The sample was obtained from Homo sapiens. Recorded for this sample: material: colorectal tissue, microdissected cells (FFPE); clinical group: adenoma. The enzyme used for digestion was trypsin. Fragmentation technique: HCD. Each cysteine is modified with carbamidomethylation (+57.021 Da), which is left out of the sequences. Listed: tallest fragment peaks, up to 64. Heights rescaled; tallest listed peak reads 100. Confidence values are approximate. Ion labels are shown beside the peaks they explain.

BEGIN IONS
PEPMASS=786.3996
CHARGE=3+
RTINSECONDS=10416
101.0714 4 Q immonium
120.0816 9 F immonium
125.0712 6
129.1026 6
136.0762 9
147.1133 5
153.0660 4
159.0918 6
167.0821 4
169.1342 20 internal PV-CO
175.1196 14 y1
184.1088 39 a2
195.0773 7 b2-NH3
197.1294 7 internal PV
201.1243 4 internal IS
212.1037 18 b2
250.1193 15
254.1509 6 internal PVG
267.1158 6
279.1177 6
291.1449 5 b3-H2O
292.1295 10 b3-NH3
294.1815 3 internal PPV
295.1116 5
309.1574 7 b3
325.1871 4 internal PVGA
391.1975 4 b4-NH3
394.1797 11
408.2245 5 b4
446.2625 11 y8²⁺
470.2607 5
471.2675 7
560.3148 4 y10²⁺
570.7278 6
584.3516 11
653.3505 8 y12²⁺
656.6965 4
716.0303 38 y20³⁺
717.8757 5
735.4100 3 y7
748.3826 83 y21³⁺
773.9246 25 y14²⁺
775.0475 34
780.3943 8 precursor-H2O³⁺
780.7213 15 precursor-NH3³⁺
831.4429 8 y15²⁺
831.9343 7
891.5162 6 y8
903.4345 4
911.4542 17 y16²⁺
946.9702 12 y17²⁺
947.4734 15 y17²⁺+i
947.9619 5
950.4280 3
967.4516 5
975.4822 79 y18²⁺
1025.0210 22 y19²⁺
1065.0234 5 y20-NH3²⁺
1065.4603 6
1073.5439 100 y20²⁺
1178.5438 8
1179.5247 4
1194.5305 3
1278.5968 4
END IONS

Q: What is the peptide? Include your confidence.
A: NPPVGACDLQGELDRFGGISVR (99%)